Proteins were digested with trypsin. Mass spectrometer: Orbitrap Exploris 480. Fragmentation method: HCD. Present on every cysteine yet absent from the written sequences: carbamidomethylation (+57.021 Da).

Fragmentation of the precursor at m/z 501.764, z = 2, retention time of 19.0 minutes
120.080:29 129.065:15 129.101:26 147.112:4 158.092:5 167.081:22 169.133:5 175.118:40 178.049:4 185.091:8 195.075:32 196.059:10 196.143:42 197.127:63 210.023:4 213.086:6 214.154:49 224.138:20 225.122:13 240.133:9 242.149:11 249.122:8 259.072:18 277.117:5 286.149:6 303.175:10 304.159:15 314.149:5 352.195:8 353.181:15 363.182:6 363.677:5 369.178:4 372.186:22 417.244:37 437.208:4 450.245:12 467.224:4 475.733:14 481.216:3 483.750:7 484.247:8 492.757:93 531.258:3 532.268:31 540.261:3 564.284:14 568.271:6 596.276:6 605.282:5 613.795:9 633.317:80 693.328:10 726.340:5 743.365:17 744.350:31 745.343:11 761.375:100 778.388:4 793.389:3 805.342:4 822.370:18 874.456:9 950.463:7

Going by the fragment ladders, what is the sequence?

With a charge of 2+, the precursor at m/z 501.764 amounts to 1001.513 Da as a neutral molecule.

From a start of water plus a proton (19.018), the y ions read from the C-terminal end:
y1 175.118: +156.100 = R
y2 304.159: +129.041 = E
y3 417.244: +113.085 = L/I
y4 532.268: +115.024 = D
y5 633.317: +101.049 = T
y6 761.375: +128.058 = Q
y7 874.456: +113.081 = L/I
Intact peptide (MH+) less the final y ion: 128.06 = Q

Record: peptide QIQTDLER, matched; mass 1001.514 Da, calculated. These steps cannot tell L from I.

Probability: 0.99
Matched peaks: {"158.092": "y1-17", "175.118": "y1", "214.154": "a2", "224.138": "b2-18", "225.122": "b2-17", "242.149": "b2", "286.149": "y2-18", "304.159": "y2", "352.195": "b3-18", "353.181": "b3-17", "372.186": "y6-18^2", "417.244": "y3", "492.757": "prec-18^2", "532.268": "y4", "568.271": "b5-18", "633.317": "y5", "743.365": "y6-18", "744.350": "y6-17", "761.375": "y6", "874.456": "y7"}